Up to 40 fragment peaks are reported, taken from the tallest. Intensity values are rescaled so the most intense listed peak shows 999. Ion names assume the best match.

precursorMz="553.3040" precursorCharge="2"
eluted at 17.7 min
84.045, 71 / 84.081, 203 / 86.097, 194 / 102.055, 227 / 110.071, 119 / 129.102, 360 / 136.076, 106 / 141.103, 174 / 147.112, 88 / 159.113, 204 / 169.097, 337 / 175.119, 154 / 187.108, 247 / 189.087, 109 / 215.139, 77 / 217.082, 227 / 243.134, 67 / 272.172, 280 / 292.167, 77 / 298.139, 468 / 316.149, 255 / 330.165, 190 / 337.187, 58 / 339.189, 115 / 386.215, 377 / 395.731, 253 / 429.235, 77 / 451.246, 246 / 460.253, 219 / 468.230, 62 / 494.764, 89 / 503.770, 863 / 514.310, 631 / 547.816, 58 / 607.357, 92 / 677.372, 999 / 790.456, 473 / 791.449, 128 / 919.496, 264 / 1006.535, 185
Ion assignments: y1 (175.12) | y2 (272.17) | y3 (386.22) | y4 (514.31) | y5 (677.37) | y5++ (339.19) | y6 (790.46) | y6++ (395.73) | y7 (919.50) | y7++ (460.25) | y8 (1006.54) | y8++ (503.77) | b2 (187.11) | b3 (316.15) | b4 (429.24) | y7-H2O++ (451.25) | y8-H2O++ (494.76) | b2-H2O (169.10) | b3-H2O (298.14) | a2 (159.11) | internal-SE-CO (189.09) | internal-EL-CO (215.14) | internal-SE (217.08) | internal-EL (243.13) | internal-YK (292.17) | internal-SEL (330.17) | imm. E-H2O (84.05) | imm. K-NH3 (84.08) | imm. L/I (86.10) | imm. E (102.06) | imm. Y (136.08)
Candidates: {"VSELYKNPR": 0.99}
Elemental formula: C49H80N14O15 | Calculated mass: 1104.5928 Da | Mass error: +0.6 ppm | Cleavages seen: 8 of 8 | Source protein: Glycogen phosphorylase, muscle form (Pygm, Q9WUB3)

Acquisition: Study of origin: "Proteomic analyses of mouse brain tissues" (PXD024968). Organism(s): Mus musculus. The protease used was trypsin. Instrument: Q Exactive HF (fragmentation by HCD).